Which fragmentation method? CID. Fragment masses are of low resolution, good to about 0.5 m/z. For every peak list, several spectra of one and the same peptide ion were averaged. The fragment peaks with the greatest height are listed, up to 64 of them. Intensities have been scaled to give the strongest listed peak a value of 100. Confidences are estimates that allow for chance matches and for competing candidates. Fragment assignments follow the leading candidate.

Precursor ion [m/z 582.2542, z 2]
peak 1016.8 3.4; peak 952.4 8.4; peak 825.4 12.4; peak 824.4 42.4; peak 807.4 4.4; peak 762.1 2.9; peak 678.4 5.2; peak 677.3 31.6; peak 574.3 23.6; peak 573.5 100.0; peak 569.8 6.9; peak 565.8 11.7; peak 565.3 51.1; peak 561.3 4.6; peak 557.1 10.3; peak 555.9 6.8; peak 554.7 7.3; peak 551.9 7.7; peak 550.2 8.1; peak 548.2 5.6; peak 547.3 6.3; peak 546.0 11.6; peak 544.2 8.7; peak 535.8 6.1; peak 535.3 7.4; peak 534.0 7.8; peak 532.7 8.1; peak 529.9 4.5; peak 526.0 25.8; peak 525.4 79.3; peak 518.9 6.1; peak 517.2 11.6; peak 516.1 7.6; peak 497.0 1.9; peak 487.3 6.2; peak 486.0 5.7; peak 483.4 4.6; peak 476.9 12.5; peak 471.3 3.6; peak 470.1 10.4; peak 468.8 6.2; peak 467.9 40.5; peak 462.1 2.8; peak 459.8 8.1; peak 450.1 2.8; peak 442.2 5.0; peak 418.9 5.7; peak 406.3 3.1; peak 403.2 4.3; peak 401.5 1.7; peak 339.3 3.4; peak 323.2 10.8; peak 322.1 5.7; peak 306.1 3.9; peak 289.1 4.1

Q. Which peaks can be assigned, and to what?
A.
289.1 y2
403.2 y3
517.2 y4
677.3 y5
339.3 y5 2+
824.4 y6
952.4 y7
476.9 y7 2+
525.4 y8 2+
487.3 b4
807.4 y6-NH3
322.1 b3-H2O
323.2 b3-NH3
470.1 b4-NH3
573.5 prec-H2O 2+
471.3 b4-NH3 iso1
678.4 y5 iso1
825.4 y6 iso1

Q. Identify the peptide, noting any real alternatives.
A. NPQFC(cam)NNNR, probability 0.99

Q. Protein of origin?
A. U3 small nucleolar RNA-associated protein 20 (utp20, O60055), residues 1193 to 1201.

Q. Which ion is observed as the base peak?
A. m/z 573.5 represents prec-H2O 2+, namely the whole peptide after loss of water.

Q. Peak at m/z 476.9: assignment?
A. m/z 476.9 is labelled y7 2+, which refers to the last 7 residues (QFCNNNR), charge 2+.

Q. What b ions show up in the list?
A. b4.